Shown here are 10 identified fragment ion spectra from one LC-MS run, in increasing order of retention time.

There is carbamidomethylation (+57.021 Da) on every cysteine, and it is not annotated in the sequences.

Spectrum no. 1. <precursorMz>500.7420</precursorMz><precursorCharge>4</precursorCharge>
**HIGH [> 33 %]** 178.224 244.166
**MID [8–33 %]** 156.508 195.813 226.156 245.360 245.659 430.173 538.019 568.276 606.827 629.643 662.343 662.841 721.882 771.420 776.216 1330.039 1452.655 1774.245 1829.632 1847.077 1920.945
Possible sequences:
1. NSNNETQAEQIDKFHPK	0.90
PTMs: none
Chemical formula: C84H130N26O31
Matched intensity: 32%
Neutral mass: 1998.939 Da
Fragment ions: {"y2-H2O": 226.16, "y2": 244.17, "b4": 430.17, "y10 2+": 606.83, "y11-NH3 2+": 662.34, "y11-NH3 2+ isotope": 662.84, "y6": 771.42}

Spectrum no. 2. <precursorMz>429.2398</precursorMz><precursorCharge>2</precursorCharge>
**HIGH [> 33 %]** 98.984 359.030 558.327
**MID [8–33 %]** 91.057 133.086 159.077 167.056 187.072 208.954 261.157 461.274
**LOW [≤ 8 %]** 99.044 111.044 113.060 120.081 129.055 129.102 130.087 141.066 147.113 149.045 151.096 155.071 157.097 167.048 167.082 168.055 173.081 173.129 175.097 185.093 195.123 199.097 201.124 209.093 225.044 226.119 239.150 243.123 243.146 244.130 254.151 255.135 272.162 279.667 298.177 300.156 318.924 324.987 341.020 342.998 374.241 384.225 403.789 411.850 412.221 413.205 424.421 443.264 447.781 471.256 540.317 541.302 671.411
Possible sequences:
1. DAIPSINK	0.99
PTMs: none
Chemical formula: C37H64N10O13
Matched intensity: 38%
Neutral mass: 856.465 Da
Fragment ions: {"y1-H2O": 129.10, "y1-NH3": 130.09, "y1": 147.11, "a2": 159.08, "b2": 187.07, "y2-H2O": 243.15, "y2-NH3": 244.13, "y2": 261.16, "a3": 272.16, "y5 2+": 279.67, "internal IPS": 298.18, "b3": 300.16, "y3": 374.24, "internal PSIN": 412.22, "y4-H2O": 443.26, "y4": 461.27, "y5-H2O": 540.32, "y5-NH3": 541.30, "y5": 558.33, "y6": 671.41}

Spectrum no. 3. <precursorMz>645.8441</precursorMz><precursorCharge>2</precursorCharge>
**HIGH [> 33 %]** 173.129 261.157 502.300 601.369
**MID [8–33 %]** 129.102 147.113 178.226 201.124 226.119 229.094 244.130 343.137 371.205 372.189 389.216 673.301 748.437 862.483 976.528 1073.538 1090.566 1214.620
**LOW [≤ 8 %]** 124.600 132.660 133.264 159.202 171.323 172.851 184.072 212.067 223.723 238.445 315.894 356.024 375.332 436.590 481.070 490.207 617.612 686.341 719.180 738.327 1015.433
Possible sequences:
1. SLNNNFVLQNK	0.99
PTMs: none
Chemical formula: C56H91N17O18
Matched intensity: 76%
Neutral mass: 1289.674 Da
Fragment ions: {"y1-H2O": 129.10, "y1": 147.11, "a2": 173.13, "b2": 201.12, "internal NN": 229.09, "y2-NH3": 244.13, "y2": 261.16, "internal NNN": 343.14, "y3-H2O": 371.21, "y3-NH3": 372.19, "y3": 389.22, "internal NNNF": 490.21, "y4": 502.30, "y5": 601.37, "b6-NH3": 673.30, "y6": 748.44, "y7": 862.48, "y8": 976.53, "y9-NH3": 1073.54, "y9": 1090.57}

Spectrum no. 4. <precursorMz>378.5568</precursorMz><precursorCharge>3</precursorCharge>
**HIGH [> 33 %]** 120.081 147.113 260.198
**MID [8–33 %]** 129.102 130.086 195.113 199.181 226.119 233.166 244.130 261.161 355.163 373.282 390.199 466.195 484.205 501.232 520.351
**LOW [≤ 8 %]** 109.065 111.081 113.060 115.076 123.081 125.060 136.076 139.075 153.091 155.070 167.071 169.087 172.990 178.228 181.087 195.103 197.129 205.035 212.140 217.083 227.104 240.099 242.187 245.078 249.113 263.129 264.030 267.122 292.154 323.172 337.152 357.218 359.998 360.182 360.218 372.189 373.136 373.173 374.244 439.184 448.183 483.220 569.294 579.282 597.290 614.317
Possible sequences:
1. KDEQLFLIK	0.99
PTMs: none
Chemical formula: C53H88N12O15
Matched intensity: 69%
Neutral mass: 1132.649 Da
Fragment ions: {"imm F": 120.08, "y1-H2O": 129.10, "y1-NH3": 130.09, "y1": 147.11, "internal DE-CO": 217.08, "b2-H2O": 226.12, "b2-NH3": 227.10, "internal LF-CO": 233.17, "y2-H2O": 242.19, "b2": 244.13, "internal DE": 245.08, "y2": 260.20, "internal LF": 261.16, "b3-H2O": 355.16, "b6-H2O 2+": 372.19, "internal DEQ": 373.14, "b3": 373.17, "y3": 373.28, "internal LFL": 374.24, "b4-H2O": 483.22, "b4-NH3": 484.21, "b4": 501.23, "y4": 520.35, "b5-NH3": 597.29, "b5": 614.32}

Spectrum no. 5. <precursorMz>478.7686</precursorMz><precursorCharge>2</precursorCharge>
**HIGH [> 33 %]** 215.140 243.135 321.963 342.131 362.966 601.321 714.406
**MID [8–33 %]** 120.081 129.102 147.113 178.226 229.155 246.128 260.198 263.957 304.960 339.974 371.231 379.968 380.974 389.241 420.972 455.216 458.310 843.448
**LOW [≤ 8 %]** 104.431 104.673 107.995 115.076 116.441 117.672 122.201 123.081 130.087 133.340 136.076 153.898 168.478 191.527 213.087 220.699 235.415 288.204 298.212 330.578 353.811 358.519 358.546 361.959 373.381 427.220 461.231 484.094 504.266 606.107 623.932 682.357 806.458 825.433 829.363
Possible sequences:
1. IEIPDEIK	0.99
PTMs: none
Chemical formula: C43H73N9O15
Matched intensity: 46%
Neutral mass: 955.523 Da
Fragment ions: {"y1-H2O": 129.10, "y1-NH3": 130.09, "y1": 147.11, "a2": 215.14, "b2": 243.14, "y2": 260.20, "internal PDE": 342.13, "y3-H2O": 371.23, "y3": 389.24, "internal EIPD": 455.22, "y4": 504.27, "y5": 601.32, "y6": 714.41, "y7-H2O": 825.43, "y7": 843.45}

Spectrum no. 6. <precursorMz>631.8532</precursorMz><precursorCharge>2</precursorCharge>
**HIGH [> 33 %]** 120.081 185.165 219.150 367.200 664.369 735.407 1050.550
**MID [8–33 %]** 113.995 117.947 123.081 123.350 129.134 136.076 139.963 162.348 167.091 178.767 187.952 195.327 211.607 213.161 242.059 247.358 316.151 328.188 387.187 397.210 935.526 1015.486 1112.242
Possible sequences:
1. LVDSIAPSIYGK	0.90
PTMs: none
Chemical formula: C58H95N13O18
Matched intensity: 66%
Neutral mass: 1261.692 Da
Fragment ions: {"imm Y": 136.08, "a2": 185.17, "b2": 213.16, "internal DSI": 316.15, "b3": 328.19, "y3": 367.20, "internal DSIA": 387.19, "b4-H2O": 397.21, "y6": 664.37, "y7": 735.41, "y9": 935.53, "y10": 1050.55}

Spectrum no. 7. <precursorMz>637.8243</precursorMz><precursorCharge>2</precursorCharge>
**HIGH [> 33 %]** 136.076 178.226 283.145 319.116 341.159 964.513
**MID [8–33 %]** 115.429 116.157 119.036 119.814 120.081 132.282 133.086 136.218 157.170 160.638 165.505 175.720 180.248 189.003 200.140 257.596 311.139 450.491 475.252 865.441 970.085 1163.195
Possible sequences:
1. YFVNYINVDK	0.90
PTMs: none
Chemical formula: C61H87N13O17
Matched intensity: 47%
Neutral mass: 1273.634 Da
Fragment ions: {"imm F": 120.08, "imm Y": 136.08, "a2": 283.15, "b2": 311.14, "y4": 475.25, "y7": 865.44, "y8": 964.51}

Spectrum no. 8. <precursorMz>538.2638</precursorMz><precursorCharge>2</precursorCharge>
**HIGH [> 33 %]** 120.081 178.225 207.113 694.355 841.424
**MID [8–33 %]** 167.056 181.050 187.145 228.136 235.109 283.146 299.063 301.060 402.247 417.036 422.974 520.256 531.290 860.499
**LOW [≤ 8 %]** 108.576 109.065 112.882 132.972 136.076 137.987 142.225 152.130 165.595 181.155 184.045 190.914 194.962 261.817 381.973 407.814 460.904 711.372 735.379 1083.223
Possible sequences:
1. SFFYELNR	0.99
PTMs: none
Chemical formula: C51H70N12O14
Matched intensity: 58%
Neutral mass: 1074.513 Da
Fragment ions: {"imm F": 120.08, "imm Y": 136.08, "a2": 207.11, "internal LN": 228.14, "b2": 235.11, "y3": 402.25, "y4": 531.29, "y5": 694.36, "y6": 841.42}

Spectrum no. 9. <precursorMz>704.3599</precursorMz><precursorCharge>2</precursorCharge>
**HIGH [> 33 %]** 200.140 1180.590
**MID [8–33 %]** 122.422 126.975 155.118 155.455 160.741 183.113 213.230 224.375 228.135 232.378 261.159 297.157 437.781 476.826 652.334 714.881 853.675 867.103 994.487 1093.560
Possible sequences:
1. NISVDNLFTQEK	0.90
PTMs: none
Chemical formula: C61H98N16O22
Matched intensity: 65%
Neutral mass: 1406.705 Da
Fragment ions: {"a2": 200.14, "b2": 228.14, "internal LF": 261.16, "b3-H2O": 297.16, "y5": 652.33, "y8": 994.49, "y9": 1093.56, "y10": 1180.59}

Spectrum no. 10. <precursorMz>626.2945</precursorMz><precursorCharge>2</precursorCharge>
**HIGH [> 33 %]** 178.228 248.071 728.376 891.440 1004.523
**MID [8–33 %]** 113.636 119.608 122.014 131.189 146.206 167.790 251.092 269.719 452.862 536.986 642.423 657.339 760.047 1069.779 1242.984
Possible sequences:
1. SCIYATFFSR	0.90
PTMs: only the fixed ones
Chemical formula: C57H82N14O16S
Matched intensity: 51%
Neutral mass: 1250.574 Da
Fragment ions: {"b2": 248.07, "y5": 657.34, "y6": 728.38, "y7": 891.44, "y8": 1004.52}

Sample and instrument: Organism(s): Plasmodium berghei ANKA. The study examines how the cGMP-dependent protein kinase PKG controls calcium signals in malaria parasites through its partner protein ICM1. Phosphoproteomic analysis in Plasmodium berghei gametocytes maps a densely phosphorylated ICM1 region whose phosphorylation depends on PKG activity. Conditions of this sample: strain: ANKA. Protein digestion was performed with trypsin. Acquisition was done on Orbitrap Fusion Lumos.